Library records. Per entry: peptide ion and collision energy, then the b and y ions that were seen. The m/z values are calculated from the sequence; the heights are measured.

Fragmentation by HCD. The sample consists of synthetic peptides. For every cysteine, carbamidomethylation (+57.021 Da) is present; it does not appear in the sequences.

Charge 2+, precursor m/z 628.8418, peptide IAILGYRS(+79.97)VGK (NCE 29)
147.113: 300 (y1)
185.128: 999 (b2)
204.134: 200 (y2)
298.213: 979 (b3)
411.297: 90 (b4)
423.697: 100 (y7(2+))
480.239: 210 (y8(2+))
536.781: 320 (y9(2+))
572.300: 240 (y10(2+))
846.387: 689 (y7)
959.471: 370 (y8)
1072.555: 160 (y9)
1143.592: 110 (y10)

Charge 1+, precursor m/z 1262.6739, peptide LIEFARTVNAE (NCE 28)
356.218: 100 (b3)
503.286: 80 (b4)
574.324: 110 (b5)
689.358: 100 (y6)
730.425: 490 (b6)
760.395: 120 (y7)
831.472: 200 (b7)
907.463: 999 (y8)
930.541: 100 (b8)
1036.506: 70 (y9)
1044.584: 290 (b9)
1115.621: 509 (b10)

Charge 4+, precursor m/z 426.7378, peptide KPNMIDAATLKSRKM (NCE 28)
150.058: 40 (y1)
226.155: 50 (b2)
278.153: 10 (y2)
325.194: 10 (y5(2+))
340.198: 140 (b3)
374.210: 20 (y10(3+))
381.736: 30 (y6(2+))
432.260: 140 (y7(2+))
467.779: 220 (y8(2+))
471.238: 509 (b4)
503.297: 250 (y9(2+))
521.286: 80 (y4)
560.811: 999 (y10(2+))
584.323: 50 (b5)
617.353: 130 (y11(2+))
649.381: 90 (y5)
699.349: 60 (b6)
762.465: 50 (y6)
770.387: 20 (b7)
863.513: 40 (y7)
934.550: 10 (y8)

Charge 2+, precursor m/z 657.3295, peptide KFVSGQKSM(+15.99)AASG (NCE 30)
163.071: 250 (y2)
234.108: 83 (y3)
276.171: 666 (b2)
375.239: 832 (b3)
462.271: 333 (b4)
505.260: 333 (b9(2+))
540.779: 333 (b10(2+))
576.298: 832 (b11(2+))
619.814: 333 (b12(2+))
647.351: 416 (b6)
775.446: 166 (b7)
852.388: 416 (y9)
939.420: 999 (y10)
1038.488: 832 (y11)
1185.557: 500 (y12)

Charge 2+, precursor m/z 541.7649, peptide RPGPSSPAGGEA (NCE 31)
219.098: 100 (y2)
254.161: 320 (b2)
276.119: 60 (y3)
311.183: 30 (b3)
333.140: 90 (y4)
340.180: 70 (b7(2+))
375.698: 90 (b8(2+))
404.209: 300 (b9(2+))
432.720: 679 (b10(2+))
495.267: 70 (b5)
497.241: 649 (b11(2+))
501.230: 210 (y6)
582.299: 509 (b6)
588.262: 30 (y7)
750.389: 759 (b8)
807.411: 529 (b9)
829.369: 50 (y10)
864.432: 999 (b10)
993.475: 150 (b11)

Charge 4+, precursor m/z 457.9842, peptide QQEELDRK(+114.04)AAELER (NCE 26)
175.119: 180 (y1)
209.126: 70 (y3(2+))
257.124: 50 (b2)
304.162: 420 (y2)
309.166: 40 (y5(2+))
401.214: 70 (y9(3+))
417.246: 999 (y3)
428.549: 60 (b10(3+))
438.909: 220 (y10(3+))
481.923: 100 (y11(3+))
524.937: 150 (y12(3+))
543.804: 80 (y8(2+))
546.288: 809 (y4)
601.318: 420 (y9(2+))
617.325: 519 (y5)
657.860: 260 (y10(2+))
688.362: 110 (y6)
722.381: 110 (y11(2+))
786.902: 60 (y12(2+))

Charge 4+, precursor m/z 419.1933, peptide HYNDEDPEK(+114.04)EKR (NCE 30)
175.119: 140 (y1)
300.835: 160 (y6(3+))
301.130: 170 (b2)
303.214: 90 (y2)
402.222: 70 (y5(2+))
415.172: 70 (b3)
450.749: 999 (y6(2+))
508.262: 110 (y7(2+))
530.199: 400 (b4)
659.242: 120 (b5)
674.394: 120 (y4)
774.269: 50 (b6)
803.437: 80 (y5)